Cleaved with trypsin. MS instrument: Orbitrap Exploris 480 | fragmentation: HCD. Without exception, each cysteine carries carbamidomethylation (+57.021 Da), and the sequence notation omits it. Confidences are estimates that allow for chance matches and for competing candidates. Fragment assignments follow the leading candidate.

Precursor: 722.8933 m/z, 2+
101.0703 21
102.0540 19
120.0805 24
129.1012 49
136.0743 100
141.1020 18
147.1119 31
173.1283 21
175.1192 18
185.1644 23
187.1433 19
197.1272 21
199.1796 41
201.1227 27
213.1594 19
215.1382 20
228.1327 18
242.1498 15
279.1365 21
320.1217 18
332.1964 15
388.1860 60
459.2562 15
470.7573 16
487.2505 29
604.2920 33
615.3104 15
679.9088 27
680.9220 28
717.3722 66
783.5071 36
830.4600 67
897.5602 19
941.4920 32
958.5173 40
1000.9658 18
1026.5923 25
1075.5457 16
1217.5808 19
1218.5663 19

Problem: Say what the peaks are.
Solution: 136.0743 imm. Y, 830.4600 y8, 717.3722 y7, 388.1860 b3, 129.1012 y1-H2O, 958.5173 y9, 604.2920 y6, 941.4920 y9-NH3, 147.1119 y1, 487.2505 b4, 197.1272 a2, 101.0703 imm. Q, 228.1327 VQ internal, 470.7573 y9-H2O++, 459.2562 a4, 242.1498 QL internal, 615.3104 b5

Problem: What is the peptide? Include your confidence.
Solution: [-17.0265]-QIYVQLIDDLGGK, 0.90

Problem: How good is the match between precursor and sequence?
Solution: The theoretical value, m/z 722.8877, yields a relative error of +7.7 ppm.

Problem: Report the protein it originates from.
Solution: Large ribosomal subunit protein uL18 (rplR, A0A3E4L2C6, Bacteroides intestinalis), residues 36 to 48.